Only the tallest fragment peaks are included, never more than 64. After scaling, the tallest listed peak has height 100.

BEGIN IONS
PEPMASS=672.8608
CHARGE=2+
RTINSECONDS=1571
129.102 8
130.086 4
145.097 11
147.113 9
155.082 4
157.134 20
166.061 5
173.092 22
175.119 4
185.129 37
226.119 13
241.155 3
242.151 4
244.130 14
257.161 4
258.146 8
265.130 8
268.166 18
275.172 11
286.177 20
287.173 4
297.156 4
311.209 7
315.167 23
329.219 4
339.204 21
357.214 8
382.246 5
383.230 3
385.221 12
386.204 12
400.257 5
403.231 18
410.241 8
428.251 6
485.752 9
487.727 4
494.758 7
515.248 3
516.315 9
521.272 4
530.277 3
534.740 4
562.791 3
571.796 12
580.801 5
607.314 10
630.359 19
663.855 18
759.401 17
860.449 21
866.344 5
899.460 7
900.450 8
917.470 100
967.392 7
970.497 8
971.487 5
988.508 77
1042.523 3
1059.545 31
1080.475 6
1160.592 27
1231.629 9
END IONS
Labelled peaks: 147.113 (y1+), 275.172 (y2+), 403.231 (y3+), 516.315 (y4+), 630.359 (y5+), 759.401 (y6+), 860.449 (y7+), 917.470 (y8+), 988.508 (y9+), 494.758 (y9++), 1059.545 (y10+), 530.277 (y10++), 1160.592 (y11+), 580.801 (y11++), 1231.629 (y12+), 185.129 (b2+), 286.177 (b3+), 357.214 (b4+), 428.251 (b5+), 129.102 (y1-H2O+), 130.086 (y1-NH3+), 257.161 (y2-H2O+), 258.146 (y2-NH3+), 385.221 (y3-H2O+), 386.204 (y3-NH3+), 899.460 (y8-H2O+), 900.450 (y8-NH3+), 970.497 (y9-H2O+), 971.487 (y9-NH3+), 485.752 (y9-H2O++), 1042.523 (y10-NH3+), 521.272 (y10-H2O++), 571.796 (y11-H2O++), 607.314 (y12-H2O++), 268.166 (b3-H2O+), 339.204 (b4-H2O+), 410.241 (b5-H2O+), 157.134 (a2+), 329.219 (a4+), 400.257 (a5+), 663.855 (precursor-H2O++), 145.097 (int(AT-CO)), 155.082 (int(AT-H2O)), 173.092 (int(AT)), 226.119 (int(ATA-H2O)), 242.151 (int(IQ)), 244.130 (int(ATA)), 315.167 (int(ATAA))
Proposed sequence: IATAAGTENIQQK
Posterior probability: 99%
Formula: C56H97N17O21
Mass error: +1.9 ppm
Share of listed intensity explained: 90%
Stretches of unproven order: none

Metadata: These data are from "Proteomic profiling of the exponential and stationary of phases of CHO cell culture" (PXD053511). Biological source: Cricetulus griseus. Conditions of this sample: strain: CHO-K1GS (non-antibody producing); material: cell pellet; medium: CD FortiCHO with 4 mM L-glutamine; treatment: cycloheximide before harvest; dose: 100 µg/ml for 5 min; time: 96 h (exponential phase). The digesting enzyme was trypsin. The measurements used Orbitrap Eclipse as the mass spectrometer and HCD for fragmentation.